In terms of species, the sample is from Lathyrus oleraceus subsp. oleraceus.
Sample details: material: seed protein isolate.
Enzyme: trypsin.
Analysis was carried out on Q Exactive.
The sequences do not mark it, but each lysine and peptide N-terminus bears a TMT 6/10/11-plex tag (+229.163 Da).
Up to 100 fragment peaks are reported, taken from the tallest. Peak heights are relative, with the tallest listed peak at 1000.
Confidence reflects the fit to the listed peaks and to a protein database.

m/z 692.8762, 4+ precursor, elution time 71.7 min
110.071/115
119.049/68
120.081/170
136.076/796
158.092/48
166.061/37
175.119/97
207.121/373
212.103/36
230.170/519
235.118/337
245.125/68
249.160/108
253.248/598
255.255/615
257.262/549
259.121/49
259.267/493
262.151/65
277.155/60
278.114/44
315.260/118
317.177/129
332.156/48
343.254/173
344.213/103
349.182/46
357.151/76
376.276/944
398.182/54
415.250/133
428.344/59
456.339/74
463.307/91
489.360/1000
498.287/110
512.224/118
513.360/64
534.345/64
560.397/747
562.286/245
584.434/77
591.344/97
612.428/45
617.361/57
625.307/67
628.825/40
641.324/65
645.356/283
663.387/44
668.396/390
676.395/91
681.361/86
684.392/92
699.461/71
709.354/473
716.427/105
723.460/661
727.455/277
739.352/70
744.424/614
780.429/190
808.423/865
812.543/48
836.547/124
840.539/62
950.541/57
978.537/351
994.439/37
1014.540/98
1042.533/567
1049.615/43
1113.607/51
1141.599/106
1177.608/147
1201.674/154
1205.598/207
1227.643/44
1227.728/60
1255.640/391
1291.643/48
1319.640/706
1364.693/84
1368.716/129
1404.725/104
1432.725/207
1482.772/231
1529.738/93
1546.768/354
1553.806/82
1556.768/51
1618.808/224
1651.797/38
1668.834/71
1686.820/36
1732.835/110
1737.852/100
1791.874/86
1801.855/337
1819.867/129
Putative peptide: NAM(+15.99)FVPHYNLNAN(+0.98)SIIYALK
P(correct): 75%
Alternatives: NAM(+15.99)FVPHYNLN(+0.98)ANSIIYALK 20%
The peaks do not settle the modification site.
What each peak is (best match):
| m/z | ion |
|---|---|
| 110.071 | immonium H |
| 120.081 | immonium F |
| 136.076 | immonium Y |
| 230.170 | intact tag |
| 235.118 | int PH |
| 249.160 | int IY-CO |
| 277.155 | int IY |
| 278.114 | int YN |
| 344.213 | b1 |
| 376.276 | y1 |
| 398.182 | int PHY |
| 415.250 | b2 |
| 489.360 | y2 |
| 498.287 | b3-CH4SO |
| 512.224 | int PHYN |
| 560.397 | y3 |
| 562.286 | b3 |
| 625.307 | int PHYNL |
| 645.356 | b4-CH4SO |
| 681.361 | a4 |
| 709.354 | b4 |
| 716.427 | y11-H2O++ |
| 723.460 | y4 |
| 739.352 | int PHYNLN |
| 744.424 | b5-CH4SO |
| 780.429 | a5 |
| 808.423 | b5 |
| 836.547 | y5 |
| 978.537 | b7-CH4SO |
| 1014.540 | a7 |
| 1042.533 | b7 |
| 1141.599 | b8-CH4SO |
| 1177.608 | a8 |
| 1205.598 | b8 |
| 1255.640 | b9-CH4SO |
| 1291.643 | a9 |
| 1319.640 | b9 |
| 1404.725 | a10 |
| 1432.725 | b10 |
| 1482.772 | b11-CH4SO |
| 1529.738 | b11-NH3 |
| 1546.768 | b11 |
| 1553.806 | b12-CH4SO |
| 1668.834 | b13-CH4SO |
| 1732.835 | b13 |
| 1791.874 | a14 |
| 1801.855 | b14-H2O |
| 1819.867 | b14 |